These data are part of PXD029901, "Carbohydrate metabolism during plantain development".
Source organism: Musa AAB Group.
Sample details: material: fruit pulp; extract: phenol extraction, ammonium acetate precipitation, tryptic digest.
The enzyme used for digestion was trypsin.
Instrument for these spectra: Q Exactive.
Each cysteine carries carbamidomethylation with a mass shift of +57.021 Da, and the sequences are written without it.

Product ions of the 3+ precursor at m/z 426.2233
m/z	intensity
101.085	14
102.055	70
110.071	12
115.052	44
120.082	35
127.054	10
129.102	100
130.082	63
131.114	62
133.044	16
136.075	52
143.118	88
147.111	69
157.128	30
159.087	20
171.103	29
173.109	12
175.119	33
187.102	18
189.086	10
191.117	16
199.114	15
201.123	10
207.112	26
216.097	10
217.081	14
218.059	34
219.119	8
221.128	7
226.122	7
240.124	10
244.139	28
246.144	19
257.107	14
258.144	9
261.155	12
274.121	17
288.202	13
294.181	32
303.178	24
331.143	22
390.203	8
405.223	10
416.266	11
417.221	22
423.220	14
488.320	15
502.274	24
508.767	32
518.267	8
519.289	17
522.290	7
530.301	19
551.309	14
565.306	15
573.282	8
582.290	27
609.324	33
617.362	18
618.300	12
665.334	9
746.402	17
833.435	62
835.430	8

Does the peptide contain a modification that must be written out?
Modifications to report: none.

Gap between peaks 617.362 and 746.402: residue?
Delta = 129.040; match: glutamate (E) (residue mass 129.043).

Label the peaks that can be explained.
147.111 y1 +K; 488.320 y5; 617.362 y6 +E; 746.402 y7 +E; 833.435 y8 +S; 417.221 y8++; 502.274 y10++ +GI; 582.290 y11++ +C; 274.121 b2 +LC; 331.143 b3 +G; 129.102 y1-H2O; 573.282 y11-H2O++; 102.055 E immonium; 133.044 C(cam) immonium

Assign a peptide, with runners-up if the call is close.
LCGISEEGKGVK
Estimated confidence: 99%
Also possible: none found

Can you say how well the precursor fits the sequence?
The computed m/z is 426.2237; the error is therefore -1.0 ppm.

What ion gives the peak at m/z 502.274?
The ion y10++ accounts for m/z 502.274: the last 10 residues (GISEEGKGVK), charge 2+.